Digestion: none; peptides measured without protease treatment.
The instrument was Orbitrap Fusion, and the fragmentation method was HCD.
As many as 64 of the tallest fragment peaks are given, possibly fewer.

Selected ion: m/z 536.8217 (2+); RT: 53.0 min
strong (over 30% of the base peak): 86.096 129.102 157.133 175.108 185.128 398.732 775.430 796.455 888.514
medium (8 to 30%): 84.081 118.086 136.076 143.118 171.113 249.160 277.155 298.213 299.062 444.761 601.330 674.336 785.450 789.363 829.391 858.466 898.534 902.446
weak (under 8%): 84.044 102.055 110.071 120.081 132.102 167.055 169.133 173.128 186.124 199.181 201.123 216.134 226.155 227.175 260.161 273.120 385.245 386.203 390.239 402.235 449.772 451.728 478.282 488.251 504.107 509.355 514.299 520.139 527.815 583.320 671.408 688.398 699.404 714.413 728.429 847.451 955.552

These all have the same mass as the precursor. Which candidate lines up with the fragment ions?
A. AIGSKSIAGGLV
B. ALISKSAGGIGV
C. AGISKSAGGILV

Candidate B. Matches (b and y ions) = 8 for A, 17 for B and 3 for C.

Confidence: confident, 99%
Peak annotations: 118.09 y1 | 175.11 y2 | 402.24 y5 | 688.40 y8 | 775.43 y9 | 888.51 y10 | 444.76 y10²⁺ | 185.13 b2 | 298.21 b3 | 385.25 b4 | 671.41 b7 | 728.43 b8 | 785.45 b9 | 898.53 b10 | 449.77 b10²⁺ | 955.55 b11 | 478.28 b11²⁺ | 157.13 a2 | 527.82 parent-H2O²⁺ | 143.12 int. GI-CO | 171.11 int. GI | 173.13 int. IS-CO | 199.18 int. LI-CO | 201.12 int. IS | 216.13 int. SK | 227.18 int. LI | 273.12 int. SAGG | 84.08 Imm-K-NH3 | 86.10 Imm-L/I